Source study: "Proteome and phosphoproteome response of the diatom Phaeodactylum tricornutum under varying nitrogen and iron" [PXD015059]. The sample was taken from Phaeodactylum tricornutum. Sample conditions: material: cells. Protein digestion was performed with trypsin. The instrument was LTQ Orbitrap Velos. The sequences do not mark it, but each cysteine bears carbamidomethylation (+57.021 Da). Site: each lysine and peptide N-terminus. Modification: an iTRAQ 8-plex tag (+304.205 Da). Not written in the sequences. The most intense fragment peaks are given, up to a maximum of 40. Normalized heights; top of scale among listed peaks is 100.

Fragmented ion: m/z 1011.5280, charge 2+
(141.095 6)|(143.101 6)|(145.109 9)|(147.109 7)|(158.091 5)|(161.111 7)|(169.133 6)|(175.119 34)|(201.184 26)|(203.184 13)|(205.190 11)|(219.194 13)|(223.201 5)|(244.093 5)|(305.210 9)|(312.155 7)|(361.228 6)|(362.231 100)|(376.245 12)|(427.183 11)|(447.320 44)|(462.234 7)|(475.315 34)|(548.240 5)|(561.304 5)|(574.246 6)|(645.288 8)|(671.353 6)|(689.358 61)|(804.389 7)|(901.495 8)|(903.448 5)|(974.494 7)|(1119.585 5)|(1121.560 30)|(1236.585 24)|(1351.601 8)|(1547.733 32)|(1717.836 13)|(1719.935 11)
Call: GLPVDDFAVDQVSAER
Assignment confidence: 0.99
Mods: only the fixed ones; Calculated mass: 2021.0372 Da; From protein: J domain-containing protein (PTTT1_LOCUS53430, A0A8J9SJW3); Protein positions: 463-478; Neutral mass: 2021.041 Da; Residues the ladder does not order: P3-V4, S13-E15
Annotated peaks:
158.091,y1-NH3
175.119,y1
244.093,DQ internal
305.210,tag ion
312.155,PVD internal
362.231,b1
427.183,PVDD internal
447.320,a2
462.234,y4
475.315,b2
561.304,y5
645.288,PVDDFA internal
671.353,y6-H2O
689.358,y6
804.389,y7
901.495,b6
903.448,y8
974.494,y9
1119.585,b8
1121.560,y10
1236.585,y11
1351.601,y12
1547.733,y14